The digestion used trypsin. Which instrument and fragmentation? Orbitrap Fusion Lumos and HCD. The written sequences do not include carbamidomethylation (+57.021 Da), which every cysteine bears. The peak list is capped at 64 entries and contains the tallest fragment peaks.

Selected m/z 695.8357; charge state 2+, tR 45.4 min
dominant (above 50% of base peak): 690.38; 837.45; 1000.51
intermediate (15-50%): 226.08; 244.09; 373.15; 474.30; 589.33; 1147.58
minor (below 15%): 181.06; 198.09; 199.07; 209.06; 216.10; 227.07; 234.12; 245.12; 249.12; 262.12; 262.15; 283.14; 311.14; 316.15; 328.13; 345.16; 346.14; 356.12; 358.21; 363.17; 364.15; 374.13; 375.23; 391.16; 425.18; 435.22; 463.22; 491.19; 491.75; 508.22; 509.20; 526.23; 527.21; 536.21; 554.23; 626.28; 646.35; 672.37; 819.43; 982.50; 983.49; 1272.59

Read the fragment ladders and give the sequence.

Taking the precursor at m/z 695.8357 with its charge of 2+, we get a neutral mass of 1389.657 Da.

y series, C-terminal residue first, counted from water plus a proton (19.018):
y2 262.15: +243.13 = perhaps D + K, or R + S (order unknown)
y3 375.23: +113.08 = L/I
y4 474.30: +99.07 = V
y5 589.33: +115.03 = D
y6 690.38: +101.05 = T
y7 837.45: +147.07 = F
y8 1000.51: +163.06 = Y
y9 1147.58: +147.07 = F
The gap from the last y ion to the whole peptide (MH+) is 243.08, which corresponds to perhaps D + Q, or E + N, or G + W (order unknown)

b series from the N-terminal end, starting value H+ (1.007):
b2 244.09: +243.08 = perhaps D + Q, or E + N, or G + W (order unknown)
b3 391.16: +147.07 = F
b4 554.23: +163.07 = Y

Combined: <gap 243.08>FYFTDVL<gap 243.13>. These steps give only the mass of each gap. L = Leu or Ile.

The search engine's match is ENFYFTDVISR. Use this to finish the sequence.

EN weighs 243.086, for the gap of 243.08.
SR weighs 243.133, for the gap of 243.13.
Peptide mass: 1389.656 Da (calculated).

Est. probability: 0.99
Identified fragments:
a2: 216.10
b2-H2O: 226.08
b2-NH3: 227.07
NF-CO internal: 234.12
b2: 244.09
y2-NH3: 245.12
FT internal: 249.12
NF internal: 262.12
y2: 262.15
FY-CO internal: 283.14
FY internal: 311.14
TDV internal: 316.15
FTD-H2O internal: 346.14
y3-NH3: 358.21
a3: 363.17
FTD internal: 364.15
b3-H2O: 373.15
b3-NH3: 374.13
y3: 375.23
b3: 391.16
NFY internal: 425.18
FTDV internal: 463.22
y4: 474.30
y8-H2O^2: 491.75
a4: 526.23
YFTD internal: 527.21
b4-H2O: 536.21
b4: 554.23
y5: 589.33
y6-H2O: 672.37
y6: 690.38
y7-H2O: 819.43
y7: 837.45
y8-H2O: 982.50
y8-NH3: 983.49
y8: 1000.51
y9: 1147.58